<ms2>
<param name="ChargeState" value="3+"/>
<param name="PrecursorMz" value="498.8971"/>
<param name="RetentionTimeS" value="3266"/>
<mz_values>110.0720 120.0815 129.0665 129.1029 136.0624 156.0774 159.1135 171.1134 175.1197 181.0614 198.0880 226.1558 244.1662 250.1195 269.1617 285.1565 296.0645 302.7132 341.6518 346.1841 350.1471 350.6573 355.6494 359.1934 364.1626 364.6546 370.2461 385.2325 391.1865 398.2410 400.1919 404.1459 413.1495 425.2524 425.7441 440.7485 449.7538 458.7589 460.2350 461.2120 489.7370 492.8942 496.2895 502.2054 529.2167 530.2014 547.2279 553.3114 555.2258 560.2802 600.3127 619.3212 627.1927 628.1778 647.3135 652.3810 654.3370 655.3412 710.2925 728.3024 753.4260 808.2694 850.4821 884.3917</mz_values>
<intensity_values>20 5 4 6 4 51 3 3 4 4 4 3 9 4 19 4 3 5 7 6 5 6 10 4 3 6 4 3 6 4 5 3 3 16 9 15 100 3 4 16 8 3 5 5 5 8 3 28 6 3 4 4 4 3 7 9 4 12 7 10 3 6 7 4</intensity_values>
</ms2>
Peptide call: QS(ph)PDHPTVGAGVLH - almost certain
Mods: phosphorylation on S2
Monoisotopic mass: 1493.6664 Da
Mass error: +2.0 ppm
Matched intensity: 39%
Bonds covered: 9 of 13
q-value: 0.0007
Source protein: Microtubule-associated protein 1B (MAP1B, P46821)
Residues: 1665-1678
Taxon: Homo sapiens
Neutral mass: 1493.669 Da
Specificity: one end was not made by the enzyme
Stretches of unproven order: Q1-S2, P3-H5, G11-V12
Ion assignments: 110.0720 Imm-H; 156.0774 y1; 198.0880 b2-H3PO4; 269.1617 y2; 285.1565 int(VGAG); 296.0645 b2; 350.1471 int(PDH); 413.1495 b7-H2O(2+); 425.2524 y4; 425.7441 y9(2+); 492.8942 parent-H2O(3+); 496.2895 y5; 547.2279 b5-H3PO4; 553.3114 y6; 555.2258 b11-H2O(2+); 600.3127 y12(2+); 627.1927 b5-H2O; 628.1778 b5-NH3; 647.3135 int(PDHPTV); 652.3810 y7; 753.4260 y8; 850.4821 y9

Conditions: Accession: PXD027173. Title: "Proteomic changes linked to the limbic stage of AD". This one is from Homo sapiens. Recorded for this sample: material: brain tissue, perirhinal cortex; clinical group: Alzheimer's disease (Braak stage III-IV); extract: Fe(III)-IMAC phosphopeptide enrichment. Proteolysis was carried out with trypsin. Spectra from Q Exactive HF, fragmentation method HCD.